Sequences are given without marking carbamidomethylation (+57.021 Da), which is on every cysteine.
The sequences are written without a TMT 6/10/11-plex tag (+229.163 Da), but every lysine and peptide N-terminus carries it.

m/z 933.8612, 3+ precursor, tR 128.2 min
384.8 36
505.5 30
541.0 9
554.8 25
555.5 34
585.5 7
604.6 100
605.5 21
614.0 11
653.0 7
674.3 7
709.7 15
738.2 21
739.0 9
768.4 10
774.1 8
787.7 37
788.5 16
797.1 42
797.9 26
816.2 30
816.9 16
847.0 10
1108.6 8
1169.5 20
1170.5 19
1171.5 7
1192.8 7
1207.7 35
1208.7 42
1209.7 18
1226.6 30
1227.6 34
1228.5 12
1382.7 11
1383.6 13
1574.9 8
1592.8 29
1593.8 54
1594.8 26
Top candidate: RLPGDIQVVPIGVGPNANVQELER (90%)
Calculated monoisotopic mass: 2798.5606 Da; Error: +0.4 ppm; Intensity explained: 58%; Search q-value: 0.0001; Measured neutral mass: 2798.562 Da; Order not shown by the fragments: R1-D5, I6-Q7, P15-V19, Q20-R24
Annotation:
384.8 → b5²⁺
505.5 → b7²⁺
554.8 → b8²⁺
585.5 → y10²⁺
604.6 → b9²⁺
614.0 → y11²⁺
653.0 → b10²⁺
674.3 → y5
709.7 → b11²⁺
738.2 → b12²⁺
768.4 → b5
787.7 → b13²⁺
797.1 → y15²⁺
816.2 → b14²⁺
1108.6 → b8
1169.5 → y10
1207.7 → b9 or y23²⁺
1226.6 → y11
1382.7 → y13
1574.9 → y15-H2O
1592.8 → y15

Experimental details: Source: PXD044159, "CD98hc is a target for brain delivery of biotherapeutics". Organism(s): Homo sapiens. The peptides come from proteins digested with trypsin. Instrument and fragmentation method: Orbitrap Fusion, CID. Fragment masses are of low resolution, good to about 0.5 m/z.